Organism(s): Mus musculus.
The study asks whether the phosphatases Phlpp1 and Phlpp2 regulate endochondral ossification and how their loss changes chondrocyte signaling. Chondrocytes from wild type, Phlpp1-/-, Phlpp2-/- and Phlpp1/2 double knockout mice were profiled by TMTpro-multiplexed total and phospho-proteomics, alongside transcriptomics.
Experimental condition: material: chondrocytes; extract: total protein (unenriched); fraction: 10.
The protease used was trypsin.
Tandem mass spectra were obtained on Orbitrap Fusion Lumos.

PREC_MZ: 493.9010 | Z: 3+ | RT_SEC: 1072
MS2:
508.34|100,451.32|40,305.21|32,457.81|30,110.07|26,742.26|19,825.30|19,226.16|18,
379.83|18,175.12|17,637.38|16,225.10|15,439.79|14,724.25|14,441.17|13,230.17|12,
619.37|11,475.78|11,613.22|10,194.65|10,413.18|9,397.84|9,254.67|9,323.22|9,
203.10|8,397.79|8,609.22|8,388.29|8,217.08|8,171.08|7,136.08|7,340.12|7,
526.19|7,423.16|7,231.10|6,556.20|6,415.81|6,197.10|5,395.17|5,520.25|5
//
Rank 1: TDSHDGETEGK[TMTpro] - 0.99
Modifications: a TMTpro tag on K11 | Chemical formula: C53[13C]7H95N15[15N]2O26 | Intensity explained: 67% | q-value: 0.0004 | Taxon: Mus musculus
Ion assignments:
508.34 → y(2)
451.32 → y(1)
305.21 → whole tag
110.07 → immonium H
742.26 → b(7)
825.30 → b(8)-H2O
226.16 → y(1) 2+
637.38 → y(3)
225.10 → SH internal
724.25 → b(7)-H2O
441.17 → b(4)
619.37 → y(3)-H2O
613.22 → b(6)
413.18 → a(4)
254.67 → y(2) 2+
203.10 → ET-CO internal
217.08 → b(2)
340.12 → DSH internal
423.16 → b(4)-H2O
231.10 → ET internal
556.20 → b(5)
197.10 → SH-CO internal